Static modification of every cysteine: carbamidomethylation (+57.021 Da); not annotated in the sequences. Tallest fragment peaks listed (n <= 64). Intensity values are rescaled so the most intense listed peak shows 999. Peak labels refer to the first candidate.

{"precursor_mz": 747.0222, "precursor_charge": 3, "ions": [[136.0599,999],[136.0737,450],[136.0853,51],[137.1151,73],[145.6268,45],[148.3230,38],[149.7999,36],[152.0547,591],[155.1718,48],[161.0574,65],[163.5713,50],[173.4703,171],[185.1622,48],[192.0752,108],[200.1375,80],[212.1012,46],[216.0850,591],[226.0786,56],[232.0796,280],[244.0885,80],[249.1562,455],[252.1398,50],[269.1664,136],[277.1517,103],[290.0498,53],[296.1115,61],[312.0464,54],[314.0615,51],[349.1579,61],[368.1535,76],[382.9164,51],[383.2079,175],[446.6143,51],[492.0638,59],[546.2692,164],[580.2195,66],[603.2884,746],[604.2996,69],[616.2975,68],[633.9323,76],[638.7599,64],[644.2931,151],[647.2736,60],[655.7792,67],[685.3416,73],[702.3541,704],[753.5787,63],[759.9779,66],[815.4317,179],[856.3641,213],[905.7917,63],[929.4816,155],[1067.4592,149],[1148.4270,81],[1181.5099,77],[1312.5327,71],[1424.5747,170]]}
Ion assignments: {"y2 +NK(+8.01)": 269.1664, "y3 +N": 383.2079, "y4 +Y": 546.2692, "y5 +G": 603.2884, "y6 +V": 702.3541, "y7 +I": 815.4317, "y8 +N": 929.4816, "b2 +YL": 277.1517, "b5 +TEH": 644.2931, "b7 +PD": 856.3641, "b9 +PN": 1067.4592, "b10 +N": 1181.5099, "b11 2+ +E": 655.7792, "b12 +N": 1424.5747, "y1-H2O": 137.1151, "y2-NH3": 252.1398, "y6-NH3": 685.3416, "b11-NH3 2+": 647.2736, "a2": 249.1562, "a5": 616.2975, "int(PN)": 212.1012, "int(NE-H2O)": 226.0786, "int(NE)": 244.0885, "int(TEH)": 368.1535, "imm(Y)": 136.0737, "y5 M+1": 604.2996}
Hits:
1) YLTEHPDPNNENIVGYNNK(+8.01) (prob. 0.99)
PTMs: a heavy SILAC label on K19 | Chemical formula: C91[13C]6H143N25[15N]2O34 | Calculated monoisotopic mass: 2238.0433 Da | From protein: Pre-mRNA-processing-splicing factor 8 (PRPF8, Q6P2Q9) | Residues: 1113-1131 | Protein's organism: Homo sapiens | Observed mass: 2238.045 Da

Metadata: The sample was obtained from Homo sapiens. The instrument used was Orbitrap Fusion.